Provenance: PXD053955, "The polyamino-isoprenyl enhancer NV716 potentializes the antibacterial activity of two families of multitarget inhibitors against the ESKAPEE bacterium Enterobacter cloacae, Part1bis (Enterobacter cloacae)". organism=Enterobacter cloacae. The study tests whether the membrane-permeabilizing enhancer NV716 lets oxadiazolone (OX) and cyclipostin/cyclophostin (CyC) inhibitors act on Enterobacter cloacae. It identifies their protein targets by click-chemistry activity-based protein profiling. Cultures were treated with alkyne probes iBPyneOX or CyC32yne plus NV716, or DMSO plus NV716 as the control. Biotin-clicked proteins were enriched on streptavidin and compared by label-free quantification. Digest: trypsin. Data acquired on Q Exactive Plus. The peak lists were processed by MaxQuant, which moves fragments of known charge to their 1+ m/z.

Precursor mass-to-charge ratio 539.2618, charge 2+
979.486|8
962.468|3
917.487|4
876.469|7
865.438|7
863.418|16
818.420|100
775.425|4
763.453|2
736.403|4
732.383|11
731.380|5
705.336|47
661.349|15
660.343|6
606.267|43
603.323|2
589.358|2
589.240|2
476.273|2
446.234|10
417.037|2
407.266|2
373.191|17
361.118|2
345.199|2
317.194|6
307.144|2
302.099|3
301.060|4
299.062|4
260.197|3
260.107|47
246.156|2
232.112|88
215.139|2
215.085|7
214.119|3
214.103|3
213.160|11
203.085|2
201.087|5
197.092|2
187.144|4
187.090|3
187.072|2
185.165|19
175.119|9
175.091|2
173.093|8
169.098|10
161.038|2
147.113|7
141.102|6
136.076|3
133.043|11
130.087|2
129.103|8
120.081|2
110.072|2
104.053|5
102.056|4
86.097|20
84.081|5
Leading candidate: C[Carbamidomethyl]VLVC[Carbamidomethyl]EAAR (confidence 99%)
Mods: carbamidomethylation on C1 and carbamidomethylation on C5
Chemical formula: C43H76N14O14S2
Calculated mass: 1076.5107 Da
Share of listed intensity explained: 70%
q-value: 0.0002
Residues the ladder does not order: none
Peak annotations: y_1+ at 175.12, y_2+ at 246.16, y_3+ at 317.19, y_4+ at 446.23, y_5+ at 606.27, y_6+ at 705.34, y_7+ at 818.42, y_8+ at 917.49, b_2+ at 260.11, b_3+ at 373.19, y_5-NH3+ at 589.24, a_1+ at 133.04, a_2+ at 232.11, a_3+ at 345.20, internal-EA-CO at 173.09, internal-VL-CO at 185.17, internal-EA at 201.09, internal-VL at 213.16, internal-C[Carbamidomethyl]EA at 361.12, immonium L/I at 86.10, immonium E at 102.06